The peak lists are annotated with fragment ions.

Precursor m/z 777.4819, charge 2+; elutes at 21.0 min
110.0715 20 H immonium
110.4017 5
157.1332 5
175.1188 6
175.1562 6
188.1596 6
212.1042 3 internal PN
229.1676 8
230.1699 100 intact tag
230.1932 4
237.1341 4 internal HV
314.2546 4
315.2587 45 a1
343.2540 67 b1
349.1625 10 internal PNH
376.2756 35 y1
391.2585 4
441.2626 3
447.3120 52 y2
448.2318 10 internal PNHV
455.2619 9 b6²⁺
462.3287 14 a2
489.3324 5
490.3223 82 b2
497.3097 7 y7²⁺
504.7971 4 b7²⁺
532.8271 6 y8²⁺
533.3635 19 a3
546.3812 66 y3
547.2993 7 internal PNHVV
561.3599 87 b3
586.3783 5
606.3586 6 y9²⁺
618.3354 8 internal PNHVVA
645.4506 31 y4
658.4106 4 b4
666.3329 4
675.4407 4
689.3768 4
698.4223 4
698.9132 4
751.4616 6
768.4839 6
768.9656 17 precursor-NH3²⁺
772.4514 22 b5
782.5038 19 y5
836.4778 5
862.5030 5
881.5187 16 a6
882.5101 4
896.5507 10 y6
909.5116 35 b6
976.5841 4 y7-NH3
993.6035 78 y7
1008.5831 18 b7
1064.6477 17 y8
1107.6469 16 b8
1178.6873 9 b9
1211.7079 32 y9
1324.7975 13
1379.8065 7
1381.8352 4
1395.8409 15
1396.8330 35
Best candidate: (tmt)-IFAPNHVVAK(tmt), probability 99%
Formula: C68[13C]8H122N16[15N]2O16 | Theoretical neutral mass: 1552.9495 Da | Intensity explained: 85% | Backbone bonds with an ion: 9 of 9 | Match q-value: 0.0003 | From protein: 60S ribosomal protein L18a (RPL18A, F1NPD3) | Neutral mass: 1552.949 Da | Order taken from the database: none

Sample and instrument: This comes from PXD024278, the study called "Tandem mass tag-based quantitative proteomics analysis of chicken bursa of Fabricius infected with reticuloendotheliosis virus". The sample under study is from Gallus gallus. Conditions of this sample: strain: specific-pathogen-free chicken; material: bursa of Fabricius; fraction: 5. Proteolysis: trypsin. These are HCD spectra acquired on Q Exactive Plus.